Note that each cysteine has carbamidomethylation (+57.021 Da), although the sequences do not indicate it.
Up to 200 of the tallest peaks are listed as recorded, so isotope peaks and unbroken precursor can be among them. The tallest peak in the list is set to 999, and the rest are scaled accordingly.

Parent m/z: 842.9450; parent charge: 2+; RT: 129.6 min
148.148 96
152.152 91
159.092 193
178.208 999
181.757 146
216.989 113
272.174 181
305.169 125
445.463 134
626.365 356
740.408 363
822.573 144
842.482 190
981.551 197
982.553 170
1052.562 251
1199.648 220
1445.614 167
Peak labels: {"272.174": "y2", "626.365": "y6", "740.408": "y7", "981.551": "y9", "1199.648": "y11", "159.092": "imm(W)", "982.553": "y9 M+1"}
Likeliest peptide: ALWDFALQNPSAVPR - probable
PTMs: none
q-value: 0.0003
Neutral mass: 1683.875 Da

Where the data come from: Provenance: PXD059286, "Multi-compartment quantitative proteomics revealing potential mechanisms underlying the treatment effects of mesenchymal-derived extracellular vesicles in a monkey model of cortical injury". Biological source: Macaca mulatta. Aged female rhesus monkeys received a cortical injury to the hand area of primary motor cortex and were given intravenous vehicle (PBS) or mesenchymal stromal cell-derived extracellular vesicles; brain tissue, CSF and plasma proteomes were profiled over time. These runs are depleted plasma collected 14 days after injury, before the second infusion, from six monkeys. Experimental condition: material: depleted plasma; health: cortical injury of primary motor cortex; time: 14 days after injury (before second infusion). Proteolysis was carried out with trypsin. Data were collected with HCD fragmentation on Orbitrap Fusion Lumos.